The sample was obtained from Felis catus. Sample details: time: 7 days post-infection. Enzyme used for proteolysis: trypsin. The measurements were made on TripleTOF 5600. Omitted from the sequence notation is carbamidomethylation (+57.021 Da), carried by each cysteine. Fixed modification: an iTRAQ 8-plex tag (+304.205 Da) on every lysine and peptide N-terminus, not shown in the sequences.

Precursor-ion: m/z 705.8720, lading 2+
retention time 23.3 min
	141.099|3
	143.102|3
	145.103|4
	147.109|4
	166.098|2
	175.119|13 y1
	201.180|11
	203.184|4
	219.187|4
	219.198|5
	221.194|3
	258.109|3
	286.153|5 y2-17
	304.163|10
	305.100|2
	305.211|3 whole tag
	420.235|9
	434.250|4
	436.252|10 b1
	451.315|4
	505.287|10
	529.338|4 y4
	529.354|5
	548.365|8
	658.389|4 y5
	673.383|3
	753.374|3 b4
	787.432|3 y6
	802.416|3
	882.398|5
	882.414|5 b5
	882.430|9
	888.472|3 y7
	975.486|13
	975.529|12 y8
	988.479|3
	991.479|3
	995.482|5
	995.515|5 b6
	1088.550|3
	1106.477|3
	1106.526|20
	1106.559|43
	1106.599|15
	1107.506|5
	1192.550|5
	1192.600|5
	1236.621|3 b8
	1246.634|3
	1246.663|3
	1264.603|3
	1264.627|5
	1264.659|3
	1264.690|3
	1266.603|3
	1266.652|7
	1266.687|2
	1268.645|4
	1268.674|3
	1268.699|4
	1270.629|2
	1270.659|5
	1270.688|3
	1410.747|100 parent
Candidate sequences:
  MSTEEIIQR | 90%
Modifications: only the fixed ones; Molecular formula: C52[13C]7H103N16[15N]O20S; Intensity explained: 37%; Cleavages seen: 7 of 8; Source protein: AAA+ ATPase domain-containing protein (PSMC3, A0ABI7ZBW6); Position in protein: 36-44